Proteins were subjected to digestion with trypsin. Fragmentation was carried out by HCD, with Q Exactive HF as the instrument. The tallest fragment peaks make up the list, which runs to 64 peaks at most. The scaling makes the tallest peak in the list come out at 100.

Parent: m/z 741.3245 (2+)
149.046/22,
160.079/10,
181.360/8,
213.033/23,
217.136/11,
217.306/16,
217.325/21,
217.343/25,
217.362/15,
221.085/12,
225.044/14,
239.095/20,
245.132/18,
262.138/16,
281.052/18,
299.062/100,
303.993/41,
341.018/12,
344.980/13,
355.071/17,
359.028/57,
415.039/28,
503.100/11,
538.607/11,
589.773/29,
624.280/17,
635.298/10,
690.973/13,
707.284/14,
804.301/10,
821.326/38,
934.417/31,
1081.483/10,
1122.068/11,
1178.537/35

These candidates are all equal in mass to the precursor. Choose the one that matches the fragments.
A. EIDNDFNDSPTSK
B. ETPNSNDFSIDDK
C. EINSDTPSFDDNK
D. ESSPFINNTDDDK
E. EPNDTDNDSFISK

The answer is D, ESSPFINNTDDDK.

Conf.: very strong
Assigned peaks: y2+ (262.138) | y10++ (589.773) | y11-H2O++ (624.280) | y6+ (707.284) | y7-NH3+ (804.301) | y7+ (821.326) | y8+ (934.417) | y9+ (1081.483) | y10+ (1178.537)